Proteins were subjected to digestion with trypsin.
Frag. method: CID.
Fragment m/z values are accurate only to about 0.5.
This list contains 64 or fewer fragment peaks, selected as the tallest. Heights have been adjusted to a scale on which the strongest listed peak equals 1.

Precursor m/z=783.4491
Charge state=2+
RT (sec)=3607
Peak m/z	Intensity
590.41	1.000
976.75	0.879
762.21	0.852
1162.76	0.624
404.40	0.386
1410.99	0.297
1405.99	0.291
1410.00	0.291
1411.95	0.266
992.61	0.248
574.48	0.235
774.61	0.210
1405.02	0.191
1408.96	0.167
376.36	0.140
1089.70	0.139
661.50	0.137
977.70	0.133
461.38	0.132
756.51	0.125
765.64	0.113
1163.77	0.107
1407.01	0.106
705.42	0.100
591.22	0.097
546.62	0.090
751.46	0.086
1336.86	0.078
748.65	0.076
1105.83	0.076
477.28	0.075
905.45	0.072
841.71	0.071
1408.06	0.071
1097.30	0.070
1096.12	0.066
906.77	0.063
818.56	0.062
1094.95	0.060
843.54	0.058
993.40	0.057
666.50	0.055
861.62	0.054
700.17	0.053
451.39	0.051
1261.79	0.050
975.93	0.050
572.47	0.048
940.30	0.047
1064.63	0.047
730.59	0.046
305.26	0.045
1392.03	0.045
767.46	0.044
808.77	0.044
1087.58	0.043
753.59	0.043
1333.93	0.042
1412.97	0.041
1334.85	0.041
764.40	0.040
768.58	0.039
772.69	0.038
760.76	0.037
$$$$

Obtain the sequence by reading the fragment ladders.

Neutral mass 1564.884 Da (precursor m/z 783.4491, 2+).

y-ion series, C-terminus onward, starting at 19.018 (water plus a proton):
y? 477.28: +458.26 = an unresolved gap
y? 590.41: +113.13 = L/I
y? 705.42: +115.01 = D
y? 818.56: +113.14 = L/I
y? 905.45: +86.89 = S
y? 992.61: +87.16 = S
y? 1162.76: +170.15 = perhaps A + V, or G + L/I (order unknown)
From the last y ion up to MH+: 403.13 = V with the terminal +304.21

b series, N-terminal residue first, counted from a proton (1.007):
b1 404.40: +403.39 = V with the terminal +304.21
b2 461.38: +56.98 = G
b3 574.48: +113.10 = L/I
b4 661.50: +87.02 = S
b5 748.65: +87.15 = S
b6 861.62: +112.97 = L/I
b7 976.75: +115.13 = D
b8 1089.70: +112.95 = L/I
MH+ less water exceeds the last b ion by 458.18, corresponding to an unresolved gap

Combined: [TMTpro]-VGLSSLDL[458.26]. These steps give only the mass of each gap. Read L as L or I.

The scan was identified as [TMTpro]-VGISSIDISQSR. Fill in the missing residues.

The gap of 458.26 is SQSR, calculated 458.224.
Whole peptide: calculated 1564.875 Da, measured 1564.884.

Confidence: 0.99
Annotated peaks:
590.41: y5
976.75: b7
1162.76: y11
404.40: b1
992.61: y9
574.48: b3
774.61: p-18^2
376.36: a1
1089.70: b8
661.50: b4
977.70: b7 13C
461.38: b2
1163.77: y11 13C
705.42: y6
591.22: y5 13C
546.62: a3
748.65: b5
477.28: y4
905.45: y8
818.56: y7
843.54: b6-18
861.62: b6
572.47: y5-18
730.59: b5-18
1087.58: y10-18